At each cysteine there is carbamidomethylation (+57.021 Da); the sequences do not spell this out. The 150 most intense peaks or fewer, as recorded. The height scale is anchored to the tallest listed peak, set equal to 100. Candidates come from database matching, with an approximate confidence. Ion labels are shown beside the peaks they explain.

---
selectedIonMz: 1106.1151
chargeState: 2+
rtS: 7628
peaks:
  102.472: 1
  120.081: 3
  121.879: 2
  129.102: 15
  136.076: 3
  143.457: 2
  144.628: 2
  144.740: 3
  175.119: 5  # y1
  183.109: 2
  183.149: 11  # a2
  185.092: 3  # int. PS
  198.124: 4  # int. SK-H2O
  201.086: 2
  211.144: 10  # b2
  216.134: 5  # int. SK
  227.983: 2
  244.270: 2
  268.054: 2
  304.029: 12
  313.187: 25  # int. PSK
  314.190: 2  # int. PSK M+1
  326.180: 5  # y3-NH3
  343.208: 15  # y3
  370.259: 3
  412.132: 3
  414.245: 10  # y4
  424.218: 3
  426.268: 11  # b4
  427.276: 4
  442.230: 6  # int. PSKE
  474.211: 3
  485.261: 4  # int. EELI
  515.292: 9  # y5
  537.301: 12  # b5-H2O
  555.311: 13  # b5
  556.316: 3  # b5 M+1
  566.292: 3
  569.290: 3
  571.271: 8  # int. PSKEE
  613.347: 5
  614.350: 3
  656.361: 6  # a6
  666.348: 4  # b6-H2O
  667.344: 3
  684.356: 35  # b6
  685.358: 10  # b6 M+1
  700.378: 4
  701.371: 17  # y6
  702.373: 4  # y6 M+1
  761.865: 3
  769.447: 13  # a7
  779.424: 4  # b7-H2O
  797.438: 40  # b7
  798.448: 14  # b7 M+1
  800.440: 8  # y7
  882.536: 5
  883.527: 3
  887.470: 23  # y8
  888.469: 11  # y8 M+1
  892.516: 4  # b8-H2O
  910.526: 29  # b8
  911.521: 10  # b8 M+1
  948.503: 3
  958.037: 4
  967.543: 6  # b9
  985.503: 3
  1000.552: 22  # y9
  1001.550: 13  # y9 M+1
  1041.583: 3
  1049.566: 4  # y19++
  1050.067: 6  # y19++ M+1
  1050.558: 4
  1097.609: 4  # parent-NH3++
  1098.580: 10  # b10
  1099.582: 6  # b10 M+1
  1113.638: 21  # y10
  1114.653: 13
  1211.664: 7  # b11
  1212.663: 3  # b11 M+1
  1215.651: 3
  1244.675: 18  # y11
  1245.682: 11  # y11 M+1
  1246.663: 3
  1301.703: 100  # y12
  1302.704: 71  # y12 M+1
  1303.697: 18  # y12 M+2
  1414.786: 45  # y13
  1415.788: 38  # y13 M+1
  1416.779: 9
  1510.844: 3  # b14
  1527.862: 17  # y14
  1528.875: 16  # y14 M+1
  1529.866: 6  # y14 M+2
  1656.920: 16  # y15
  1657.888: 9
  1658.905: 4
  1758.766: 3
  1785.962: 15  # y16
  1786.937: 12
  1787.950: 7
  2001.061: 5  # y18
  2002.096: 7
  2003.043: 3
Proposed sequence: LPSKEELIGMLLSVWTAPAR [99%]
Formula: C101H167N25O28S | Calculated mass: 2210.2133 Da | Mass error: +1.1 ppm | Intensity explained: 82% | Backbone bonds with an ion: 17 of 19 | Source protein: Large ribosomal subunit protein uL10 (rplJ, A0AAI8MNP3) | Precursor neutral mass: 2210.216 Da

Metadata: The sample was obtained from Helicobacter cinaedi CCUG 18818 = ATCC BAA-847. Proteins were digested with trypsin. The measurements were made on Q Exactive HF.